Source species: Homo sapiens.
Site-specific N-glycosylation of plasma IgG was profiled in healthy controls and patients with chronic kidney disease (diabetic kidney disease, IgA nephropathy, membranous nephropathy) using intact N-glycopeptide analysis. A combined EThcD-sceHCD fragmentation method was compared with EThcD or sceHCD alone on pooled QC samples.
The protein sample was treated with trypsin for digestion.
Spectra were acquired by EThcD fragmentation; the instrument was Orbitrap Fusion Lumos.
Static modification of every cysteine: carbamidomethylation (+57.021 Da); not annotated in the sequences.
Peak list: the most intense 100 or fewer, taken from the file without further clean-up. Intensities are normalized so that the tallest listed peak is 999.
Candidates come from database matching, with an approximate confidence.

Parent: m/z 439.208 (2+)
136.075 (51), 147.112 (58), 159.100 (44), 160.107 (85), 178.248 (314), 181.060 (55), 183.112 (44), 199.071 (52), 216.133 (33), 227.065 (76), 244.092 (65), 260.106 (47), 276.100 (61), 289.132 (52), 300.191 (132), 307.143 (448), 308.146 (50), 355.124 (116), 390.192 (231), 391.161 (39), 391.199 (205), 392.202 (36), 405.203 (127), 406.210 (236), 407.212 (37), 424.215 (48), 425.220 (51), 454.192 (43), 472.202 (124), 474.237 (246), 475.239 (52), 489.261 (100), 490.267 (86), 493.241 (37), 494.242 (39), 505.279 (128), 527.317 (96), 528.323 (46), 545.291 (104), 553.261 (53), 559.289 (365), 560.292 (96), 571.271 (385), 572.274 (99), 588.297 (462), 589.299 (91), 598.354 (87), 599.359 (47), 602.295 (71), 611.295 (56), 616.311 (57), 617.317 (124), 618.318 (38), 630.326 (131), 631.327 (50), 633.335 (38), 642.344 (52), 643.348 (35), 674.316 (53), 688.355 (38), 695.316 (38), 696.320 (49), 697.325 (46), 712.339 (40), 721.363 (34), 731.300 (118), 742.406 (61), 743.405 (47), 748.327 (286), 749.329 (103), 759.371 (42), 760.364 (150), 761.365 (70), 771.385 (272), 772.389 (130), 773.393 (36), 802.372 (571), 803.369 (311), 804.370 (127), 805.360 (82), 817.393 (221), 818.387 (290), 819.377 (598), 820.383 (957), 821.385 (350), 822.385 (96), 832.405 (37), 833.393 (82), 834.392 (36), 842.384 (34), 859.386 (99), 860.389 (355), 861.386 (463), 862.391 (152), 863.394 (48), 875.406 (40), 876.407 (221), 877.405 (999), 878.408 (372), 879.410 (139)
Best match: EDQVVCK (0.95)
Mods: only the fixed ones; Formula: C35H60N10O14S; Matched intensity: 37%; Measured neutral mass: 876.401 Da
Interpreted peaks:
ion	m/z
y(1)	147.11
b(2)-H2O	227.07
y(2)-H2O	289.13
y(2)	307.14
y(2) isotope	308.15
b(3)-H2O	355.12
z(3)	390.19
z(3)+H	391.20
z(3)+H isotope	392.20
y(3)	406.21
y(3) isotope	407.21
b(4)-H2O	454.19
b(4)	472.20
z(4)	489.26
z(4)+H	490.27
y(4)	505.28
b(5)-H2O	553.26
b(5)	571.27
b(5) isotope	572.27
c(5)	588.30
c(5) isotope	589.30
y(5)-NH3	616.31
z(5)	617.32
z(5) isotope	618.32
y(5)	633.34
b(6)	731.30
c(6)	748.33
c(6) isotope	749.33
prec	877.41
prec isotope	878.41
prec 2nd isotope	879.41